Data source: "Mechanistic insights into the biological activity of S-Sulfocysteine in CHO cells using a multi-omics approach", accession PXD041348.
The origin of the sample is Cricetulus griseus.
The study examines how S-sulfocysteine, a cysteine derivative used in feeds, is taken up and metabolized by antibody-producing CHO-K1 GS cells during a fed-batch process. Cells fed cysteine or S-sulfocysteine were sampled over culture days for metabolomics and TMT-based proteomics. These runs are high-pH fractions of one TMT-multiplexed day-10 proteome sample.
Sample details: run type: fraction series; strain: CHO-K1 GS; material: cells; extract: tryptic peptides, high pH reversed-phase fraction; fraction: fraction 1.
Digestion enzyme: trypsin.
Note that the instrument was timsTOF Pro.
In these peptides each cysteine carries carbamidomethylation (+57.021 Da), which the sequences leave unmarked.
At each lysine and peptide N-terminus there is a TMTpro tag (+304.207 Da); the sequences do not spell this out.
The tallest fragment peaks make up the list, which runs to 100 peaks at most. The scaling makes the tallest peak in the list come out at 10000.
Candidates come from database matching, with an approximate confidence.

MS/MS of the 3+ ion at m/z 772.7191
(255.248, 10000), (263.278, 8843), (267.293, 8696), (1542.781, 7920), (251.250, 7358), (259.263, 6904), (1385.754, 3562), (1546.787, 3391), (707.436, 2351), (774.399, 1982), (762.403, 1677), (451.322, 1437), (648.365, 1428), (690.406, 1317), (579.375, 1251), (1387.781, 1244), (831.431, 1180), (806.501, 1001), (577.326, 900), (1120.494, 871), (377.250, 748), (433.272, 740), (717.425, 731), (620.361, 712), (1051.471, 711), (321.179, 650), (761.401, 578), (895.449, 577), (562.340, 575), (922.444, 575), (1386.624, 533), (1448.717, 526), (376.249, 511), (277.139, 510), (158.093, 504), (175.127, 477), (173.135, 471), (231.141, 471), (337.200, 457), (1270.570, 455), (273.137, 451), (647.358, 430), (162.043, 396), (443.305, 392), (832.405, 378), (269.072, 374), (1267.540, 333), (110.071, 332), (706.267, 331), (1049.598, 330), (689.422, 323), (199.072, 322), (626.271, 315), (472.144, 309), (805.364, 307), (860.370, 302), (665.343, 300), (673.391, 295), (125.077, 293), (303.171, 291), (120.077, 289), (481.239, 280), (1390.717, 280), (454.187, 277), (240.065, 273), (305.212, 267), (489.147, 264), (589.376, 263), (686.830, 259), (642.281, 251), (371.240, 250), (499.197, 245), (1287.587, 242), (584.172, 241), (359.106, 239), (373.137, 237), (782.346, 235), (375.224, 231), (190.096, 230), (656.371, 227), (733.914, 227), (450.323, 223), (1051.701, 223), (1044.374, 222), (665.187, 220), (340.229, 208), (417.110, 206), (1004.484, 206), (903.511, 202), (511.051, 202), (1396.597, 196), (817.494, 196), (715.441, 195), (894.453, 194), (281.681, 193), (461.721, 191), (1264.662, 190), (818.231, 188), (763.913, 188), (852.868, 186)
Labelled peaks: y2-NH3^2 = 281.68, whole tag = 305.21, b1 = 433.27, y1 = 451.32, b3 = 577.33, y2 = 579.38, b4 = 648.37, y3-H2O = 689.42, y3-NH3 = 690.41, y3 = 707.44, b5 = 762.40, y4 = 806.50, y5-NH3 = 903.51, b6 = 922.44, y6 = 1049.60, b7 = 1051.47, b8-H2O = 1120.49, b9 = 1267.54, b10 = 1396.60
Peptide: QSGANCESEENVQQK - very strong
Calculated monoisotopic mass: 2315.1309 Da
Precursor mass error: +2.0 ppm
Intensity explained: 16%
Cleavages seen: 12 of 14
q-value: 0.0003